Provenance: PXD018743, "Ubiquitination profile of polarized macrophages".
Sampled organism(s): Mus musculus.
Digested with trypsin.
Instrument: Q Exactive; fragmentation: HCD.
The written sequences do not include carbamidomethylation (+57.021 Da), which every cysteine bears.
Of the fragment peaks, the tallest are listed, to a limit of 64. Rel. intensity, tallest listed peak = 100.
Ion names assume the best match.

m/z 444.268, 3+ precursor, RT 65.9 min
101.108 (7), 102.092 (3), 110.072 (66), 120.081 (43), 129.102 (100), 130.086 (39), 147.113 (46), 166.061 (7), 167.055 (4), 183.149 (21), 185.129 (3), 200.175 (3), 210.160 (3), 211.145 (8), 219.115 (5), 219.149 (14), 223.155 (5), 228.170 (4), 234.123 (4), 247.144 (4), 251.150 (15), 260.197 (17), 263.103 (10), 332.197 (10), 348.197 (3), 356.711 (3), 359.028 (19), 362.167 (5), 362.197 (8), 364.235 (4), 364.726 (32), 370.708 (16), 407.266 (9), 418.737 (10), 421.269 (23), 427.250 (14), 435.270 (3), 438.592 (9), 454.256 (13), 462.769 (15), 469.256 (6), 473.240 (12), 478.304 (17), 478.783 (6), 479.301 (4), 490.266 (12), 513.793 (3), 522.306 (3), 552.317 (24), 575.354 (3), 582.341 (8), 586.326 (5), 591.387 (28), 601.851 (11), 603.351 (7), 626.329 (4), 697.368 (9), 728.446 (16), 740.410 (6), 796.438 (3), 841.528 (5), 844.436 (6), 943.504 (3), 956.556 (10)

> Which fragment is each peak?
{"101.108": "a1+", "110.072": "immonium H", "120.081": "immonium F", "129.102": "y1-H2O+", "130.086": "y1-NH3+", "147.113": "y1+", "185.129": "internal LA", "200.175": "a2+", "210.160": "b2-H2O+", "211.145": "b2-NH3+", "219.115": "internal AF", "219.149": "internal VF-CO", "223.155": "internal IH-CO", "228.170": "b2+", "247.144": "internal VF", "251.150": "internal IH", "260.197": "y2+", "263.103": "internal FD", "332.197": "internal LAF", "362.197": "b6-NH3++", "364.235": "internal IHL", "364.726": "y6++", "370.708": "b6++", "407.266": "y3+", "418.737": "b7-NH3++", "421.269": "y7++", "427.250": "b7++", "435.270": "internal IHLA", "438.592": "prec-NH3+++", "454.256": "b8-NH3++", "462.769": "b8++", "469.256": "internal HLAF", "473.240": "b4-NH3+", "478.304": "y4+", "478.783": "y8++", "490.266": "b4+", "552.317": "y9++", "575.354": "a5+", "586.326": "b5-NH3+", "591.387": "y5+", "601.851": "y10++", "603.351": "b5+", "728.446": "y6+", "740.410": "b6+", "841.528": "y7+", "956.556": "y8+"}

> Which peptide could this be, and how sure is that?
KVFDIHLAFLK
Probability correct: 99%

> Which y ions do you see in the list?
y1, y2, y3, y4, y5, y6, y7, y8, y9 and y10.